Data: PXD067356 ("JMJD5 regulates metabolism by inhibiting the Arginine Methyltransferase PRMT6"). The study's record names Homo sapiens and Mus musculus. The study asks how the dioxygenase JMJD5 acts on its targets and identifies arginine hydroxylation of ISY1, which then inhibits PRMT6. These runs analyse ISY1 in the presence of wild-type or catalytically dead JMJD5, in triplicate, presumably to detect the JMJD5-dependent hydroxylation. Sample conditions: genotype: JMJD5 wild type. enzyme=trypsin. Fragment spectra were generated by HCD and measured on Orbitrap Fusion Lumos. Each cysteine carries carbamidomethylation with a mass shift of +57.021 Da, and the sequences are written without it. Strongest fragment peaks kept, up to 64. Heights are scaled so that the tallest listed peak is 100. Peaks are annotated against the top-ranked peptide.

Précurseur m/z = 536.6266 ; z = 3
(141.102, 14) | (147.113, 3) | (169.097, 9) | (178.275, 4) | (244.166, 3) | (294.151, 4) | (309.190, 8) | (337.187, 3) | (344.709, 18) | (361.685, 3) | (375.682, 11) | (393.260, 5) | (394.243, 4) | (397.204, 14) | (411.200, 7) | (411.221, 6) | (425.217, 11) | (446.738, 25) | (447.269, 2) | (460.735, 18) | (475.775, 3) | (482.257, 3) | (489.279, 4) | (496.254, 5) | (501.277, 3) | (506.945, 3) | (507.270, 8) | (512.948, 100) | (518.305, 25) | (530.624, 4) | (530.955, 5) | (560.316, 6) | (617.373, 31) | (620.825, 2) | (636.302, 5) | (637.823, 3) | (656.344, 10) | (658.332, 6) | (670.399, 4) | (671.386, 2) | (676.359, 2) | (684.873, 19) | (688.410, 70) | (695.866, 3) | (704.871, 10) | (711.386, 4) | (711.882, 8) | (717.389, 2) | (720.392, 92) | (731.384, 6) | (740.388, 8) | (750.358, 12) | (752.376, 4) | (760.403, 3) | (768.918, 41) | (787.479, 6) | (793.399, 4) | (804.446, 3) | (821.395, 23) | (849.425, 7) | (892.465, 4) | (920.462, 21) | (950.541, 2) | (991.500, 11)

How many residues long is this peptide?
15 amino acid residues.

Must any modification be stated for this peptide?
Negative.

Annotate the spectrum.
147.113 [y1], 447.269 [y4], 518.305 [y5], 617.373 [y6], 309.190 [y6(2+)], 688.410 [y7], 344.709 [y7(2+)], 787.479 [y8], 394.243 [y8(2+)], 950.541 [y9], 475.775 [y9(2+)], 684.873 [y12(2+)], 720.392 [y13(2+)], 768.918 [y14(2+)], 512.948 [y14(3+)], 169.097 [b2], 658.332 [b6], 821.395 [b7], 411.200 [b7(2+)], 920.462 [b8], 460.735 [b8(2+)], 991.500 [b9], 496.254 [b9(2+)], 731.384 [b14(2+)], 501.277 [y5-NH3], 670.399 [y7-H2O], 671.386 [y7-NH3], 676.359 [y12-NH3(2+)], 711.386 [y13-H2O(2+)], 711.882 [y13-NH3(2+)], 760.403 [y14-NH3(2+)], 141.102 [a2], 793.399 [a7], 892.465 [a8], 530.624 [precursor-H2O(3+)], 530.955 [precursor-NH3(3+)], 750.358 [int PAFRDY]

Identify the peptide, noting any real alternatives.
{"APAFRDYVAVARGSK": 0.99}